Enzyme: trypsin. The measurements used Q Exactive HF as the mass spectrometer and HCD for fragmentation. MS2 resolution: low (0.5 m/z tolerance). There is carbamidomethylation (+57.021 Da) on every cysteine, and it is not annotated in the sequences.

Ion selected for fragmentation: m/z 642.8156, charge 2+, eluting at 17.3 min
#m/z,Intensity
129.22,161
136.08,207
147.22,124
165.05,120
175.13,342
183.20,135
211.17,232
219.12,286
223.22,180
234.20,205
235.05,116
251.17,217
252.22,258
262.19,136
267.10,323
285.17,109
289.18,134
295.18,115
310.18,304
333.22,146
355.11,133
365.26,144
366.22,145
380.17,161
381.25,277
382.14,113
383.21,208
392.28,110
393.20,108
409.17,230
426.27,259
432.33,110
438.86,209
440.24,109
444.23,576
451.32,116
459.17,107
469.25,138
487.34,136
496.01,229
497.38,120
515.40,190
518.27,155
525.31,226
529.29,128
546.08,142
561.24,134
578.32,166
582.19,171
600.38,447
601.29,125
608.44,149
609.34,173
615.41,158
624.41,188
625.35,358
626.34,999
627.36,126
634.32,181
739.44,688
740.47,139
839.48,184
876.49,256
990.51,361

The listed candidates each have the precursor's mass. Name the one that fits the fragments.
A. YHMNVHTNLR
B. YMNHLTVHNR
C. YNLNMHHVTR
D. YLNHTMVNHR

Final answer: B, YMNHLTVHNR. Per candidate, the matched b and y ions number 5 for A, 14 for B, 2 for C and 5 for D.

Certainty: secure, 99%
Marked peaks: y1 +R = 175.13; y2 +N = 289.18; y3 +H = 426.27; y4 +V = 525.31; y5 +T = 626.34; y6 +L = 739.44; y7 +H = 876.49; y7 2+ = 438.86; y8 +N = 990.51; y8 2+ = 496.01; b2 +YM = 295.18; b3 +N = 409.17; b4 +H = 546.08; y5-NH3 = 609.34; b4-NH3 = 529.29; a2 = 267.10; a3 = 381.25; a4 = 518.27; y5 isotope = 627.36; y6 isotope = 740.47